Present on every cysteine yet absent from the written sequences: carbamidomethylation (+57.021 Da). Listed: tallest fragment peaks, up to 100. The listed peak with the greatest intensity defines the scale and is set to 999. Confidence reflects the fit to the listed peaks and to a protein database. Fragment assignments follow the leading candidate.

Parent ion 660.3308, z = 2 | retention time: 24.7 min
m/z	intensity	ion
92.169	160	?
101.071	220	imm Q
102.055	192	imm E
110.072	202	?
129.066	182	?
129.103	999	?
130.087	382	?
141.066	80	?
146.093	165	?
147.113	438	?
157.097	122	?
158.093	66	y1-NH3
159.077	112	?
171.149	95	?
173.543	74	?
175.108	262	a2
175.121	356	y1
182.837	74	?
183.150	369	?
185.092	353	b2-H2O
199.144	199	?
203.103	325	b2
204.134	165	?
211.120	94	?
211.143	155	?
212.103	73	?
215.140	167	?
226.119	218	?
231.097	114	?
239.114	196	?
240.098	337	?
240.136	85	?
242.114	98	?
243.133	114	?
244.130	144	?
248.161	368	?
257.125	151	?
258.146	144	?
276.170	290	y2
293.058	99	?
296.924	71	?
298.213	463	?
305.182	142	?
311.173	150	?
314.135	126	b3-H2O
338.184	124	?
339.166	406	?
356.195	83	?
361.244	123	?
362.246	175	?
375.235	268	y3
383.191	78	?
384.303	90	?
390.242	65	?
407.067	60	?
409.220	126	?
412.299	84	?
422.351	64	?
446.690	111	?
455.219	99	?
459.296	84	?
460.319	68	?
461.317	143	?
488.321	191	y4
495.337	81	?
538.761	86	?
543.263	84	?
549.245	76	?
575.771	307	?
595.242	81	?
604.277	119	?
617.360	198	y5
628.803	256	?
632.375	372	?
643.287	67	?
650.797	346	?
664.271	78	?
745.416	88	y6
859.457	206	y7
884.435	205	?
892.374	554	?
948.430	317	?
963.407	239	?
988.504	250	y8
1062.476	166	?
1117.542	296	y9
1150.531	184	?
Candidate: TTEENQELVTR
Assignment confidence: secure
Modifications: none; Elemental formula: C53H90N16O23; Calculated mass: 1318.6365 Da; Mass error: +8.0 ppm; Matched intensity: 22%; Backbone bonds with an ion: 9 of 10; Taxon: Mus musculus; Measured neutral mass: 1318.647 Da; Order not shown by the fragments: none

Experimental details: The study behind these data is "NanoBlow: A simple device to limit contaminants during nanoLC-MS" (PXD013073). In terms of species, the sample is from Mus musculus. Sample details: material: brain tryptic digest; dose: 100 ng peptide injected. Proteins were digested with trypsin. Instrument used: Q Exactive. Fragmentation used: HCD.